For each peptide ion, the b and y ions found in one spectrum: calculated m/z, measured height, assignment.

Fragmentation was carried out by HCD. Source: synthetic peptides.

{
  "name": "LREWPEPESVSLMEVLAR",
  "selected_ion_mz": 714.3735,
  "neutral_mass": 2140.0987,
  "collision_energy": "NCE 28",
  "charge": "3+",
  "peaks": {"175.119": [12.0, "y1"],"246.156": [21.0, "y2"],"359.240": [16.0, "y3"],"406.208": [5.0, "b6++"],"454.735": [7.0, "b7++"],"458.309": [24.0, "y4"],"519.256": [8.0, "b8++"],"562.772": [9.0, "b9++"],"585.314": [23.0, "b4"],"587.351": [51.0, "y5"],"655.822": [11.0, "b11++"],"665.855": [28.0, "y12++"],"712.364": [6.0, "b12++"],"718.392": [94.0, "y6"],"778.903": [5.0, "y14++"],"811.410": [100.0, "b6"],"831.476": [39.0, "y7"],"842.406": [7.0, "b14++"],"918.508": [86.0, "y8"],"1014.515": [5.0, "y17++"],"1017.576": [9.0, "y9"],"1037.505": [16.0, "b8"],"1104.608": [24.0, "y10"],"1124.537": [16.0, "b9"],"1223.605": [15.0, "b10"],"1233.651": [8.0, "y11"],"1330.703": [14.0, "y12"]}
}

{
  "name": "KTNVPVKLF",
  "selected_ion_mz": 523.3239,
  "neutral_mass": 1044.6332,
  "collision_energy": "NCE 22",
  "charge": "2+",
  "peaks": {"166.086": [8.0, "y1"],"230.150": [5.0, "b2"],"279.170": [32.0, "y2"],"344.193": [2.0, "b3"],"384.242": [4.0, "b7++"],"407.265": [8.0, "y3"],"440.784": [100.0, "b8++"],"443.261": [27.0, "b4"],"603.386": [35.0, "y5"],"639.382": [14.0, "b6"],"702.455": [2.0, "y6"],"767.477": [31.0, "b7"],"816.498": [7.0, "y7"],"880.561": [3.0, "b8"],"917.545": [18.0, "y8"]}
}

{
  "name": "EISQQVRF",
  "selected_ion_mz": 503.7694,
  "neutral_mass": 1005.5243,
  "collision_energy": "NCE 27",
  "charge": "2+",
  "peaks": {"166.086": [100.0, "y1"],"243.134": [12.0, "b2"],"322.187": [23.0, "y2"],"382.706": [15.0, "y6++"],"421.256": [21.0, "y3"],"549.314": [24.0, "y4"],"677.373": [15.0, "y5"],"764.405": [82.0, "y6"],"841.453": [12.0, "b7"]}
}

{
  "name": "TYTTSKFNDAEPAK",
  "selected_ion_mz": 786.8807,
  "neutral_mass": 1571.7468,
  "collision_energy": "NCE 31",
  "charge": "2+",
  "peaks": {"147.113": [19.0, "y1"],"218.150": [8.0, "y2"],"265.118": [32.0, "b2"],"315.203": [100.0, "y3"],"366.166": [10.0, "b3"],"444.245": [5.0, "y4"],"467.214": [2.0, "b4"],"510.261": [4.0, "y9++"],"515.282": [20.0, "y5"],"553.777": [5.0, "y10++"],"604.301": [11.0, "y11++"],"630.309": [5.0, "y6"],"654.825": [40.0, "y12++"],"682.341": [3.0, "b6"],"736.357": [7.0, "y13++"],"744.352": [11.0, "y7"],"829.409": [6.0, "b7"],"891.421": [30.0, "y8"],"943.452": [2.0, "b8"],"1019.516": [15.0, "y9"],"1058.479": [9.0, "b9"],"1106.548": [20.0, "y10"],"1129.516": [3.0, "b10"],"1207.595": [15.0, "y11"],"1258.559": [15.0, "b11"],"1308.643": [20.0, "y12"],"1426.649": [2.0, "b13"]}
}

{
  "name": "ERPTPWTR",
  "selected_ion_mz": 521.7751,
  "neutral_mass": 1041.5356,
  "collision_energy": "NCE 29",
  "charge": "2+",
  "peaks": {"175.119": [23.0, "y1"],"276.167": [3.0, "y2"],"280.153": [1.0, "y4++"],"286.151": [36.0, "b2"],"291.156": [1.0, "b5++"],"379.203": [9.0, "y6++"],"457.254": [100.0, "y7++"],"462.246": [1.0, "y3"],"484.251": [7.0, "b4"],"559.299": [20.0, "y4"],"660.346": [3.0, "y5"],"757.399": [91.0, "y6"],"767.383": [11.0, "b6"],"868.431": [12.0, "b7"]}
}